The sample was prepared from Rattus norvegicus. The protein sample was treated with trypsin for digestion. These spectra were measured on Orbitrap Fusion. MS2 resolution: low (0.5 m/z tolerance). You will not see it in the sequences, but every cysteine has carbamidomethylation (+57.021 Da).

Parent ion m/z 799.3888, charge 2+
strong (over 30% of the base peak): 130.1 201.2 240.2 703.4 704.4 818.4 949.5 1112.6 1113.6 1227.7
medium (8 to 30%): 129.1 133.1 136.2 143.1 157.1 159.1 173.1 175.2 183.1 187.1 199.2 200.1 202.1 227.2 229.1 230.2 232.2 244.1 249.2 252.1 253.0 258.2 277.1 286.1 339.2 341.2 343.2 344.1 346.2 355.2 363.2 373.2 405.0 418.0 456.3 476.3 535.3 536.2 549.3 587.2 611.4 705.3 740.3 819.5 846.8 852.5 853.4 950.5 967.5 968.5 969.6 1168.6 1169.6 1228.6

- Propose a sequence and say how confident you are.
  ISGLDYMDGGLLMGR, 0.99

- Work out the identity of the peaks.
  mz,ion
703.4,y7
949.5,y9
818.4,y8
201.2,b2
1227.7,y11
1112.6,y10
704.4,y7 13C
240.2,b3-H2O
1113.6,y10 13C
258.2,b3
950.5,y9 13C
136.2,imm Y
343.2,a4
819.5,y8 13C
1228.6,y11 13C
183.1,b2-H2O
175.2,y1
232.2,y2
476.3,y4
173.1,a2
363.2,y3
346.2,y3-NH3
157.1,y1-H2O